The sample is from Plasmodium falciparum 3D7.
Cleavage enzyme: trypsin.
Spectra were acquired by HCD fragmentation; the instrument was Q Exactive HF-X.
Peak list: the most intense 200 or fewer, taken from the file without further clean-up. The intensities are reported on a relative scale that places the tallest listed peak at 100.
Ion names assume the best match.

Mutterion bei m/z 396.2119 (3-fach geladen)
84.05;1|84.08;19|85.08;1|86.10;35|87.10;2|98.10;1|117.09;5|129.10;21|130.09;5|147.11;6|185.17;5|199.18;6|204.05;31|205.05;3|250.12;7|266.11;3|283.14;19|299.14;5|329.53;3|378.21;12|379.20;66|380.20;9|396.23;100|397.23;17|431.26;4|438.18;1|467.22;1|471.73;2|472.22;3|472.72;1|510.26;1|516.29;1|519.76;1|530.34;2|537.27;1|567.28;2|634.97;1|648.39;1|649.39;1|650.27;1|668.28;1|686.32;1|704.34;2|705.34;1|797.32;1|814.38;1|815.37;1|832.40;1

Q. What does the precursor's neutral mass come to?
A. Subtract 1.00728 from the m/z and multiply the result by 3: 1185.614 Da.

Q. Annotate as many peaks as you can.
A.
m/z 147.11: y1+
m/z 510.26: y4+
m/z 567.28: y5+
m/z 704.34: y6+
m/z 832.40: y7+
m/z 537.27: y9++
m/z 129.10: y1-H2O+
m/z 130.09: y1-NH3+
m/z 686.32: y6-H2O+
m/z 814.38: y7-H2O+
m/z 815.37: y7-NH3+
m/z 471.73: y8-H2O++
m/z 472.22: y8-NH3++
m/z 199.18: a2+
m/z 84.05: imm E-H2O
m/z 84.08: imm K-NH3
m/z 86.10: imm L/I
m/z 85.08: imm K-NH3 M+1
m/z 87.10: imm L/I M+1
m/z 472.72: y8-NH3++ M+1
m/z 705.34: y6+ M+1

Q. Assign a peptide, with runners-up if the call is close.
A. LLQQHGSFEK (0.99)